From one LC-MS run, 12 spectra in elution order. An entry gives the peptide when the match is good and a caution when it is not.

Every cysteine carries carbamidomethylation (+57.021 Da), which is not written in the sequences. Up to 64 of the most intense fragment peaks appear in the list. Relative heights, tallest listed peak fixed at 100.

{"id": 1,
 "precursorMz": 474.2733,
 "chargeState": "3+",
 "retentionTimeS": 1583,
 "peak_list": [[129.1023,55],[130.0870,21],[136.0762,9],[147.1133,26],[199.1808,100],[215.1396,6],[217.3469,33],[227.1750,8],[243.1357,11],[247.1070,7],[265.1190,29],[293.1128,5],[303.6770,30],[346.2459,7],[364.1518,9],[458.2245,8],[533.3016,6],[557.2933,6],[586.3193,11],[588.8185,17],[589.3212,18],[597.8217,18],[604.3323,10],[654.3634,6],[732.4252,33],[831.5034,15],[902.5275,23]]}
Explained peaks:
- 199.18: a2
- 129.10: y1-H2O
- 732.43: y6
- 265.12: int(EY-CO)
- 147.11: y1
- 902.53: y8
- 130.09: y1-NH3
- 597.82: y10++
- 589.32: y10-H2O++ 13C
- 588.82: y10-H2O++
- 831.50: y7
- 586.32: y5-H2O
- 243.14: int(IE)
- 604.33: y5
- 364.15: int(EYA)
- 136.08: immonium Y
- 458.22: int(KEEA)
- 227.18: b2
- 346.25: y3
- 654.36: y11++
- 215.14: int(IE-CO)
- 533.30: y9++
- 293.11: int(EY)
Assignment: LIEYAVKEEAKK
Match confidence: 99%
PTMs: none | Molecular formula: C65H109N15O20 | Cleavages seen: 9 of 11

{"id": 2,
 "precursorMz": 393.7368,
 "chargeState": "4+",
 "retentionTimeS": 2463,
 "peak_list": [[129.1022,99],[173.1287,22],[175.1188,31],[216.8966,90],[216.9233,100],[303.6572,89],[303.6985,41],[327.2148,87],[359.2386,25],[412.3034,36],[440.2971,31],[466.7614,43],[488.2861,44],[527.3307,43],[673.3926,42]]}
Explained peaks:
- 327.21: b3
- 488.29: y4
- 466.76: y9++
- 527.33: b5
- 673.39: y6
- 412.30: a4
- 175.12: y1
- 440.30: b4
- 359.24: y3
Assignment: RLGLSLTGTGKELAR
Match confidence: 99%
PTMs: none | Molecular formula: C67H122N22O21 | Cleavages seen: 8 of 14

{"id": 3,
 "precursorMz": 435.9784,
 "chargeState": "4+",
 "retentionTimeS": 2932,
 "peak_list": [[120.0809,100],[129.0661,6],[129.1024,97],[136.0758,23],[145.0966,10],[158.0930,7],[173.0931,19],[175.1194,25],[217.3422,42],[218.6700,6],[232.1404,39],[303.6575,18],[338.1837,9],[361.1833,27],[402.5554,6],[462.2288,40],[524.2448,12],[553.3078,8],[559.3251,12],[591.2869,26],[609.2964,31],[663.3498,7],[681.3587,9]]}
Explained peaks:
- 120.08: immonium F
- 462.23: y4
- 232.14: y2
- 609.30: y5
- 361.18: y3
- 591.29: y5-H2O
- 175.12: y1
- 158.09: y1-NH3
Assignment: VKSDKDFQAIFTEGR
Match confidence: 90%
PTMs: none | Molecular formula: C77H121N21O25 | Cleavages seen: 5 of 14

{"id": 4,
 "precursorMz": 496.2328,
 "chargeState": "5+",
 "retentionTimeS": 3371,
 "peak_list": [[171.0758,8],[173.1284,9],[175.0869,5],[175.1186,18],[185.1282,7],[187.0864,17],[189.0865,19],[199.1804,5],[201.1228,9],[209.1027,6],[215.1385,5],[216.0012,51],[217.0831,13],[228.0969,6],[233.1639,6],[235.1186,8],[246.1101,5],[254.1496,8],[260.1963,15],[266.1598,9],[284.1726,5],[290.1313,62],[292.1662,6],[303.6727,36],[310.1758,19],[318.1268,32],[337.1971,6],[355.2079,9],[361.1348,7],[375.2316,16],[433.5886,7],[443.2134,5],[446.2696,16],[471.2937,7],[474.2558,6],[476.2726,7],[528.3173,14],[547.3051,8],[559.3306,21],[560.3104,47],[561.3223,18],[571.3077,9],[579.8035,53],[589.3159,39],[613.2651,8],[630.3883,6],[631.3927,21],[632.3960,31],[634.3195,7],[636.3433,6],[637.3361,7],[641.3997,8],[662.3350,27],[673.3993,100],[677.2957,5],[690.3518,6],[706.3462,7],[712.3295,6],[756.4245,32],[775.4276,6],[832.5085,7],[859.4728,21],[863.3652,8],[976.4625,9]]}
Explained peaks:
- 589.32: y5
- 189.09: b2
- 266.16: y2-H2O
- 355.21: y3
- 171.08: b2-H2O
- 706.35: y16+++
- 361.13: b4
- 228.10: b3-H2O
- 337.20: y3-H2O
- 474.26: y4-H2O
- 284.17: y2
- 246.11: b3
Assignment: TSGDYNQFWQDRNYLPHAHK
Match confidence: 90%
PTMs: none | Molecular formula: C111H153N33O33 | Cleavages seen: 6 of 19
Likely interfering peptide: MWLNAVTR/2 at m/z 495.76, with y1 175.12, b2 318.13, y3 375.23, y4 446.27, y5 560.31, y6 673.40, y7 859.47

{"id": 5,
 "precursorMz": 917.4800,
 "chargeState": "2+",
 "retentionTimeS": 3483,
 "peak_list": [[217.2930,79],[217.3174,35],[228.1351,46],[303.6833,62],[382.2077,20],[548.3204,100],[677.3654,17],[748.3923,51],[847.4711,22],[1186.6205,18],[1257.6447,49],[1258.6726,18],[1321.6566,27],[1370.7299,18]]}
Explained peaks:
- 548.32: y4
- 748.39: y6
- 228.14: b2
- 1321.66: y11
- 847.47: y7
- 382.21: b4-H2O
- 1186.62: y10-CH4SO
- 677.37: y5
Assignment: VQTAIAM(ox)QQVAEPYIR
Match confidence: 90%
PTMs: oxidation on M7 | Molecular formula: C80H132N22O25S | Cleavages seen: 6 of 15

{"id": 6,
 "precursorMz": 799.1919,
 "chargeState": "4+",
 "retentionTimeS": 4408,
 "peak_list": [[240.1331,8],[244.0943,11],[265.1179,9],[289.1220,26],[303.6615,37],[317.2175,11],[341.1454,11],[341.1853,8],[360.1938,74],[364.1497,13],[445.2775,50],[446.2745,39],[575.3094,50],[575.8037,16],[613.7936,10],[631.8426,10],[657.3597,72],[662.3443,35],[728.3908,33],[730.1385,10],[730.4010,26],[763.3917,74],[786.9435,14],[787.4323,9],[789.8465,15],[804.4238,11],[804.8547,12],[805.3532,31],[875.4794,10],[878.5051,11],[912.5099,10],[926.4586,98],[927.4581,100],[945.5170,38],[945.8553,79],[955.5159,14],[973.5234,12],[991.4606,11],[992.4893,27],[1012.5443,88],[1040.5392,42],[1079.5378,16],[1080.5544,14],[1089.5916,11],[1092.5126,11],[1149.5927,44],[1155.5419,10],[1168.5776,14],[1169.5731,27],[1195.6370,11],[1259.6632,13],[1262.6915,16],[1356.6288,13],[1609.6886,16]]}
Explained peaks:
- 1012.54: y11
- 945.86: y27+++ 13C
- 360.19: b3
- 657.36: y7
- 575.31: y12++
- 445.28: y5
- 1149.59: y12
- 945.52: y27+++
- 728.39: y8
- 1262.69: y13
- 955.52: y10
- 341.15: int(ENP)
- 878.51: y18++
- 244.09: int(DGA)
- 317.22: y3
- 631.84: y13++
- 875.48: y25+++
Assignment: VIM(ox)PLENPKREDGPLIILHGNLAPDGAVAK
Match confidence: 90%
PTMs: oxidation on M3 | Molecular formula: C142H237N39O42S | Cleavages seen: 11 of 29
Likely interfering peptide: AGKNYNTLEYAEIYTSEGTLR/3 at m/z 798.40, with y6 662.34, y7 763.39, y8 926.46, y10 1168.58

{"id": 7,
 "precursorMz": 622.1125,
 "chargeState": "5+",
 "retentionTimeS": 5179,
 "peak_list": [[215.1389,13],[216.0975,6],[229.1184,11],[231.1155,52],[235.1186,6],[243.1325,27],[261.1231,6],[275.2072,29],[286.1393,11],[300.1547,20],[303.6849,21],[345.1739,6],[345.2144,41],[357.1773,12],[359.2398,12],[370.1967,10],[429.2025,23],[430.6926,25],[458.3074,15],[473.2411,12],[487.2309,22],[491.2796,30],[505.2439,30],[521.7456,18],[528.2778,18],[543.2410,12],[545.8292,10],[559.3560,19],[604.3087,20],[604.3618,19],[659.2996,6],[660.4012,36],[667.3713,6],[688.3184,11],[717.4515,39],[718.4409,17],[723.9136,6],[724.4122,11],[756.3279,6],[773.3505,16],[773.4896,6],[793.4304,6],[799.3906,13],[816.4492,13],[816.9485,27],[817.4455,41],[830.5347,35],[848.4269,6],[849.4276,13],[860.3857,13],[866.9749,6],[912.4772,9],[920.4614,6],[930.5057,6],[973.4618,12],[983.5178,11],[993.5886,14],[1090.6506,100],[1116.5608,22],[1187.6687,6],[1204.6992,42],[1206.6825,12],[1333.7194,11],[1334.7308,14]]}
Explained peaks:
- 345.21: y3
- 505.24: y4
- 430.69: b7++
- 487.23: b8++
- 1116.56: y11
- 604.31: y5
- 521.75: b9-H2O++
- 816.45: y7
- 860.39: b7
- 973.46: b8
- 370.20: b3-H2O
- 930.51: y9
- 866.97: y16++
- 793.43: y15++
- 659.30: b11++
Assignment: HIHWDGNLSQEGFEIVKGEGGVIVCPTK
Match confidence: 90%
PTMs: only the fixed ones | Molecular formula: C138H212N38O42S | Cleavages seen: 11 of 27
Likely interfering peptide: MVADLENPYLLITDKK/3 at m/z 621.67, with b2 231.12, y2 275.21, y4 491.28, y5 604.36, y6 717.45, b7 773.35, y7 830.53, y9 1090.65, y10 1204.70

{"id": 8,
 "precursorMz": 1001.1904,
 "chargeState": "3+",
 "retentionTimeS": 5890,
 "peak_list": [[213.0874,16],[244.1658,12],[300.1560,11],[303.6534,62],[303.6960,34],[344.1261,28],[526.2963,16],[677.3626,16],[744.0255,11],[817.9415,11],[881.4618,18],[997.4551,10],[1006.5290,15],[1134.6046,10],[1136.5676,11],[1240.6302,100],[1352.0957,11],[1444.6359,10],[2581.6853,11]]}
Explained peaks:
- 1240.63: y11
- 881.46: b17++
- 526.30: y5
- 1006.53: b10
- 244.17: y2
- 300.16: int(AID)
- 1134.60: b11
Assignment: GAIDKAHEIAKEVGGWVPLQFDNPANPK
Match confidence: 60%

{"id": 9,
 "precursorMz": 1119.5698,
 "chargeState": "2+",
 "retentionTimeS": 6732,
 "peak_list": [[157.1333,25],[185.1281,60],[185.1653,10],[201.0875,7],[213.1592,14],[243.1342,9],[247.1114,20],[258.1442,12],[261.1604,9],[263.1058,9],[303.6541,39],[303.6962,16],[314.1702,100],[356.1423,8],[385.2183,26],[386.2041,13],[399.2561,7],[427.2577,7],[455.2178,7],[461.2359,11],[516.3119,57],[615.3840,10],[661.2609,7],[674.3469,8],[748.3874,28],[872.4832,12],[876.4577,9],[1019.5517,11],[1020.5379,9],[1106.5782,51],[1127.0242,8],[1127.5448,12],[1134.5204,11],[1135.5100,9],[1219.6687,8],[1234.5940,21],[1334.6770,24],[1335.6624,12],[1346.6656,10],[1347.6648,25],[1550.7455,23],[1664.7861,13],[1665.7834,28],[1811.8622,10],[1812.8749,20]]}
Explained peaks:
- 314.17: b3
- 185.13: b2
- 516.31: y4
- 1106.58: y9
- 385.22: y3-H2O
- 157.13: a2
- 1334.68: y11
- 1550.75: y13
- 1812.87: y15 13C
- 213.16: int(VL)
- 1664.79: y14
- 386.20: y3-NH3
- 872.48: y7
- 258.14: y2-NH3
- 1019.55: y8
- 461.24: int(AEIF)
- 615.38: y5
- 1811.86: y15
- 185.17: int(VL-CO)
- 243.13: int(EI)
- 261.16: int(IF)
- 1219.67: y10
- 427.26: b4
- 201.09: int(AE)
- 399.26: a4
Assignment: LAEIFNSEDISFEQVLQQK
Match confidence: 99%
PTMs: none | Molecular formula: C100H156N24O34 | Cleavages seen: 12 of 18

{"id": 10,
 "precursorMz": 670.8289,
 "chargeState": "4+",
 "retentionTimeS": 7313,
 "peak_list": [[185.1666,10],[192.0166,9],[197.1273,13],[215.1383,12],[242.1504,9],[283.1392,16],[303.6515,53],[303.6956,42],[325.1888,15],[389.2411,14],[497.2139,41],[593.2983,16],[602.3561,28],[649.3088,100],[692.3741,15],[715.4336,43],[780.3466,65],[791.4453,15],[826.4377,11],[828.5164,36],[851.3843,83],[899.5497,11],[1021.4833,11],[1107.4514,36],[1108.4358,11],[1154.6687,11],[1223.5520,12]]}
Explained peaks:
- 649.31: y6
- 851.38: y8
- 780.35: y7
- 497.21: b5-H2O
- 325.19: int(PVQ)
- 197.13: int(PV)
- 215.14: int(TI)
- 1223.55: y12
- 1021.48: y10
- 242.15: int(GIA)
Assignment: EAGAWPVQFGTITVSDGIAMGTQGMR
Match confidence: 60%

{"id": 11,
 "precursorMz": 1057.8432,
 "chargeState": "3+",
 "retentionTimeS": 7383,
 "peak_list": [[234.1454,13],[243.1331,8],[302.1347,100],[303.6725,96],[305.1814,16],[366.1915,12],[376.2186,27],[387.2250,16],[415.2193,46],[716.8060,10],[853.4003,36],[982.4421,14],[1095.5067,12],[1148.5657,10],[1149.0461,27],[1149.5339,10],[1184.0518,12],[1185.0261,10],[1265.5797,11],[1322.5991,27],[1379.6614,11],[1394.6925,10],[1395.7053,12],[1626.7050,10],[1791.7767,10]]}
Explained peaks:
- 302.13: b3
- 415.22: b4
- 853.40: y9
- 376.22: y4
- 1322.60: y25++
- 305.18: y3
- 387.23: a4
- 982.44: y10
- 234.15: y2
- 1184.05: y23++
- 1265.58: y24++
- 243.13: int(EI)
Assignment: TAEIINYAAEEGLRMEGEVLEGGSFEAASK
Match confidence: 90%
PTMs: none | Molecular formula: C136H215N35O50S | Cleavages seen: 10 of 29

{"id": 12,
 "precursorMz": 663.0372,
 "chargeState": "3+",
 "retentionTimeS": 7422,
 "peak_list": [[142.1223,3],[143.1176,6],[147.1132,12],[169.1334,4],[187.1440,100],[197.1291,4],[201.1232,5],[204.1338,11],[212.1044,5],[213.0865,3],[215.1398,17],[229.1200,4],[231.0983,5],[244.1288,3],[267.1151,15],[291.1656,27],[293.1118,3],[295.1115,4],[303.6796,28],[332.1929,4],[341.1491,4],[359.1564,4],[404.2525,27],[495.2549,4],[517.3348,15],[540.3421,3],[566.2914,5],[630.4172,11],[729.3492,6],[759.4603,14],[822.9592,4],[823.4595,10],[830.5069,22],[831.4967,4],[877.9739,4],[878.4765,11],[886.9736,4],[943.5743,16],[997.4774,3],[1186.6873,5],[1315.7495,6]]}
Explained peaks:
- 187.14: a2
- 291.17: y3
- 404.25: y4
- 830.51: y8
- 215.14: b2
- 943.57: y9
- 517.33: y5
- 759.46: y7
- 147.11: y1
- 878.48: y16-NH3++
- 204.13: y2
- 630.42: y6
- 1315.75: y12
- 1186.69: y11
- 231.10: int(TE)
- 201.12: int(LS)
- 197.13: b2-H2O
- 877.97: y16-H2O++
- 229.12: int(EV)
- 359.16: int(QTE)
- 822.96: y15++
- 886.97: y16++
- 244.13: int(DK)
- 213.09: int(TE-H2O)
Assignment: TLQTEVEDKLAELILSGK
Match confidence: 99%
PTMs: none | Molecular formula: C87H151N21O31 | Cleavages seen: 13 of 17

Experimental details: The specimen is from Streptococcus mutans serotype C. Bligh and Dyer protein extraction, trypsin/Lys-C digestion, nanoLC on C18 with a 260 min gradient, Q Exactive HF Orbitrap, label-free, data-dependent acquisition. Experimental condition: material: cytoplasmic membrane; medium: Terleckyj defined medium; genotype: wild type. For digestion, trypsin was used. What were the spectra measured on? Q Exactive HF.